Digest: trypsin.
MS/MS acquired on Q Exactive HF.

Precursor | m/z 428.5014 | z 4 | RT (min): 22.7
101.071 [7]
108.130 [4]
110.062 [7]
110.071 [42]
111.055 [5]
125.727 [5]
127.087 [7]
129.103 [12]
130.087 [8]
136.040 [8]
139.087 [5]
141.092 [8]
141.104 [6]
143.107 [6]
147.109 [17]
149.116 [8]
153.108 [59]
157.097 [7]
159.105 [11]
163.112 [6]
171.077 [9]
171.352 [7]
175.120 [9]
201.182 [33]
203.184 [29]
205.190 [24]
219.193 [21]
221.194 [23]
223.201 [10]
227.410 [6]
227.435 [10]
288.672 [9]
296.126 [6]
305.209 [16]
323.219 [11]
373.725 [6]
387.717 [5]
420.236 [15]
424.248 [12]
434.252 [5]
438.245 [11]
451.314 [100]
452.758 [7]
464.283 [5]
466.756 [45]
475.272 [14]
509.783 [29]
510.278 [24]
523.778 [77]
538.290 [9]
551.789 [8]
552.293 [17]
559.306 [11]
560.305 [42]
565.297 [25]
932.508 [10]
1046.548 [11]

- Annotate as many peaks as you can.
  y1	451.314
b7++	523.778
b6++	466.756
b8-H2O++	565.297
intact tag	305.209
b1	420.236
precursor-NH3++++	424.248
b5++	438.245
b7	1046.548
b2-NH3	559.306
b6	932.508
b2++	288.672
b4++	387.717

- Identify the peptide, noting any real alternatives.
  - (itraq8)-DRPTTGNTLK(itraq8) - confident

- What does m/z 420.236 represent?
  The ion b1 gives the peak at m/z 420.236; it corresponds to the first residue (D), charge 1+.